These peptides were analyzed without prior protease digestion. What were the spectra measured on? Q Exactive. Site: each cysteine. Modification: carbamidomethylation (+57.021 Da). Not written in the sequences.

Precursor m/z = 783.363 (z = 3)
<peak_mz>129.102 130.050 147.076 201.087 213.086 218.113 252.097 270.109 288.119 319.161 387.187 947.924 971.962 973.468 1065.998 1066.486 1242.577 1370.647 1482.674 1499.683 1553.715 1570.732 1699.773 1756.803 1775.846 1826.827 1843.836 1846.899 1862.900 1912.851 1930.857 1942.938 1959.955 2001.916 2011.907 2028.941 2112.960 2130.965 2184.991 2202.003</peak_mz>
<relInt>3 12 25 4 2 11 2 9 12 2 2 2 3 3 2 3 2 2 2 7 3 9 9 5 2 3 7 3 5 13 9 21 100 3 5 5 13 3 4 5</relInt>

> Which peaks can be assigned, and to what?
147.08: y1; 218.11: y2; 319.16: y3; 1242.58: b10; 1370.65: b11; 1499.68: b12; 1570.73: b13; 1699.77: b14; 1756.80: b15; 1843.84: b16; 1930.86: b17; 2130.97: b19; 1066.00: b19²⁺; 2202.00: b20; 130.05: y1-NH3; 201.09: y2-NH3; 1066.49: y19-NH3²⁺; 1482.67: b12-NH3; 1553.72: b13-NH3; 1826.83: b16-NH3; 1912.85: b17-H2O; 2011.91: b18-H2O; 2112.96: b19-H2O; 2184.99: b20-NH3

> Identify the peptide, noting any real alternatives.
{"KARELEQEEEQEAEGSSVTAQ": 0.90}

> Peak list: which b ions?
b10, b11, b12, b13, b14, b15, b16, b17, b19 and b20.

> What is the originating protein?
Calcitonin gene-related peptide 1 (Calca, Q99JA0), residues 60 to 80.

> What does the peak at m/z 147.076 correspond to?
The signal at m/z 147.076 corresponds to y1, namely the last residue (Q), charge 1+.

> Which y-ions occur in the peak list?
y1, y2 and y3.